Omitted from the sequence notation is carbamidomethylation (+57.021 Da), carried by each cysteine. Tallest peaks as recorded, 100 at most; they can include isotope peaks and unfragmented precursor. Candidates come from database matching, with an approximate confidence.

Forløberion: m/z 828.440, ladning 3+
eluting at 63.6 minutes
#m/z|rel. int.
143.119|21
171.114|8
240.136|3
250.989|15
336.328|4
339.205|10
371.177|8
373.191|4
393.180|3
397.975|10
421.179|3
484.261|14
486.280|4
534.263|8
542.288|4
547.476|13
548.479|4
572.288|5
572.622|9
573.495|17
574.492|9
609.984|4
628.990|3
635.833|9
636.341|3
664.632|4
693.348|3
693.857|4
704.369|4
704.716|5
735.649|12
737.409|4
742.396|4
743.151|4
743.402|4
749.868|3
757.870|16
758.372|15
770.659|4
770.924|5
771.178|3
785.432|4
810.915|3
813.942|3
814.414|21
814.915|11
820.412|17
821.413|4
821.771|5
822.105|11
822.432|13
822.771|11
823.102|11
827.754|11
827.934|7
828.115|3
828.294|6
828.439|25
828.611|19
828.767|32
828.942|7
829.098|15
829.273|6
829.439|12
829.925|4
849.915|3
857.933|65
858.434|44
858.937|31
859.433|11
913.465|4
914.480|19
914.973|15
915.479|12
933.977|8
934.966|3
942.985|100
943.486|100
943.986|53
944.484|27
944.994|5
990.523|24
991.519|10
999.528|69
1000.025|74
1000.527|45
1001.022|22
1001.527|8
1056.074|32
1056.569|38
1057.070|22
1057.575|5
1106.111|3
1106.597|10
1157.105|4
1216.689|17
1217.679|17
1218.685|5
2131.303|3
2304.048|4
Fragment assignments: 542.288 y4, 913.465 y7, 635.833 y10²⁺, 693.348 y11²⁺, 757.870 y12²⁺, 814.414 y13²⁺, 857.933 y14²⁺, 914.480 y15²⁺, 942.985 y16²⁺, 999.528 y17²⁺, 1056.074 y18²⁺, 737.409 y19³⁺, 373.191 b3, 486.280 b4, 933.977 y16-H2O²⁺, 990.523 y17-H2O²⁺, 828.439 precursor³⁺, 143.119 internal-LG-CO, 171.114 internal-LG, 758.372 y12²⁺ M+1, 814.915 y13²⁺ M+1, 828.767 precursor³⁺ M+1, 829.098 precursor³⁺ M+2, 829.439 precursor³⁺ M+3, 858.434 y14²⁺ M+1, 858.937 y14²⁺ M+2, 859.433 y14²⁺ M+3, 943.486 y16²⁺ M+1, 943.986 y16²⁺ M+2, 944.484 y16²⁺ M+3, 1000.025 y17²⁺ M+1, 1000.527 y17²⁺ M+2, 1001.022 y17²⁺ M+3, 1056.569 y18²⁺ M+1, 1057.070 y18²⁺ M+2, 1057.575 y18²⁺ M+3
Possible sequences:
1) ICVLLGISLEDTQKELEHMVR	99%
Intensity explained: 68%
Protein match: D-aminoacyl-tRNA deacylase 1 (DTD1, Q8TEA8)
Residues: 27-47
Organism: Homo sapiens
Order not shown by the fragments: I1-C2, T12-K14, E15-E17, H18-R21

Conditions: Sample from Homo sapiens. MS/MS fragmentation: HCD.